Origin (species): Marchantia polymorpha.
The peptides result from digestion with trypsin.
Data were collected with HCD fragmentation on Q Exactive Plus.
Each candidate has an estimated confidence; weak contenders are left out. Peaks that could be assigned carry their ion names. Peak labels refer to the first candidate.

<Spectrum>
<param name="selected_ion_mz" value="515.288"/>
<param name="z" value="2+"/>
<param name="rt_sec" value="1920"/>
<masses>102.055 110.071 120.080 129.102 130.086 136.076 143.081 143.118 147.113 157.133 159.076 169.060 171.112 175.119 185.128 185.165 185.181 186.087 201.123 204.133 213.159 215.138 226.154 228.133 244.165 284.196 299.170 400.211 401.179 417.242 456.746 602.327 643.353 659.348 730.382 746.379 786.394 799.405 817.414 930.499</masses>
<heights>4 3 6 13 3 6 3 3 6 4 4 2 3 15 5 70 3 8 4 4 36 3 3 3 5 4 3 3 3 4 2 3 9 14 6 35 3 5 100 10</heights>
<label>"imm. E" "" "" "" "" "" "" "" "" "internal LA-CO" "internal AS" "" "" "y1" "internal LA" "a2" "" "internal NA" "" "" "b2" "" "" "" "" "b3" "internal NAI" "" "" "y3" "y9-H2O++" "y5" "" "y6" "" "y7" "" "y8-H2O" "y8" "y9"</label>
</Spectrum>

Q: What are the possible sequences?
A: VLASGNAIER [99%]

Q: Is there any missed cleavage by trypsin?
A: No site was missed.

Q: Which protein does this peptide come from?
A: Actin-related protein 4 (AXG93_4685s1000, A0A176WKC8), residues 380 to 389.

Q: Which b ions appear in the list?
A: b2 and b3.